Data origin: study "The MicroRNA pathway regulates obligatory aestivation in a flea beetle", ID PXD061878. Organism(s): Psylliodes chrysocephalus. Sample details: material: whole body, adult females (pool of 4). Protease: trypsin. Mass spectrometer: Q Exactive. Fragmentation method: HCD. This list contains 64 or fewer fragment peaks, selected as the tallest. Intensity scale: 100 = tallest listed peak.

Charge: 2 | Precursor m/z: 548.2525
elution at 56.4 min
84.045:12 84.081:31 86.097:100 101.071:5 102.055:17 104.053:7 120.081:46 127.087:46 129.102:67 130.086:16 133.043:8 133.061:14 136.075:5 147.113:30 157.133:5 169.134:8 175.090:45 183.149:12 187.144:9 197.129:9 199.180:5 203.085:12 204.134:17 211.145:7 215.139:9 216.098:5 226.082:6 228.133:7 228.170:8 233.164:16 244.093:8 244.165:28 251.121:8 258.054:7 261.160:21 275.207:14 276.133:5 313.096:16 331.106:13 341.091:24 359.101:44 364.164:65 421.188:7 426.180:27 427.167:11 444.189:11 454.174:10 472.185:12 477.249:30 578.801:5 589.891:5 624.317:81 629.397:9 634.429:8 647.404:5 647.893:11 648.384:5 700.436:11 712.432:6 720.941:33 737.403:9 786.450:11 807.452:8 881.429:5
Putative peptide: C[+57.0215]N[-17.0265]TIFIC[+57.0215]GK 0.75
Peak assignments: {"147.113": "y1", "204.134": "y2", "364.164": "y3", "477.249": "y4", "624.317": "y5", "737.403": "y6", "258.054": "b2", "359.101": "b3", "472.185": "b4", "129.102": "y1-H2O", "130.086": "y1-NH3", "341.091": "b3-H2O", "454.174": "b4-H2O", "133.043": "a1", "331.106": "a3", "444.189": "a4", "187.144": "internal TI-CO", "197.129": "internal TI-H2O", "215.139": "internal TI", "233.164": "internal IF-CO", "261.160": "internal IF", "421.188": "internal FIC[+57.0215]", "84.081": "immonium K-NH3", "86.097": "immonium L/I", "120.081": "immonium F"}